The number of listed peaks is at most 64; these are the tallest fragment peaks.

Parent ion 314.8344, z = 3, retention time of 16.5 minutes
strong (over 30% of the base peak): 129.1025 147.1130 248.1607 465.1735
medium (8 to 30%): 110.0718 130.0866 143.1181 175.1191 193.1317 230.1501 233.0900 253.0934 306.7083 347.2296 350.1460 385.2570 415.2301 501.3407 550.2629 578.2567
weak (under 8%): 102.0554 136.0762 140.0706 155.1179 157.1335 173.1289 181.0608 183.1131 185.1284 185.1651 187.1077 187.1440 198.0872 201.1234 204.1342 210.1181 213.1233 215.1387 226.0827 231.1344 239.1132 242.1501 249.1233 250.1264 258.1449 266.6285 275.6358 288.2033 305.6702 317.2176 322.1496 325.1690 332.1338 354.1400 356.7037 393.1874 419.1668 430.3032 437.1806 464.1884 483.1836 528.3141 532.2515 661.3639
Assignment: ETHDLVTK (prob. 99%)
Mass error: -0.5 ppm | Intensity explained: 65% | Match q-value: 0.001 | Protein: 4-hydroxy-tetrahydrodipicolinate synthase (dapA2, Q17ZW8) | Protein positions: 214-221 | Protein's organism: Clostridioides difficile | Neutral mass: 941.481 Da
Annotation:
| m/z | ion |
|---|---|
| 465.17 | b4-18 |
| 129.10 | y1-18 |
| 248.16 | y2 |
| 147.11 | y1 |
| 130.09 | y1-17 |
| 578.26 | b5-18 |
| 350.15 | b3-18 |
| 110.07 | imm. H |
| 233.09 | b4-18^2 |
| 230.15 | y2-18 |
| 253.09 | internal HD |
| 347.23 | y3 |
| 201.12 | internal VT |
| 356.70 | y6^2 |
| 354.14 | internal THD |
| 173.13 | internal VT-28 |
| 483.18 | b4 |
| 239.11 | internal TH |
| 231.13 | y2-17 |
| 102.06 | a1 |
| 183.11 | internal VT-18 |

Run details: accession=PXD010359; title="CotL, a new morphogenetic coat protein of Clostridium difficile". The analysed material came from Clostridioides difficile 630. Recorded for this sample: strain: 630; material: spores; extract: total spore proteins, urea 8 M. Proteins were subjected to digestion with trypsin. Fragment spectra were generated by HCD and measured on Q Exactive HF.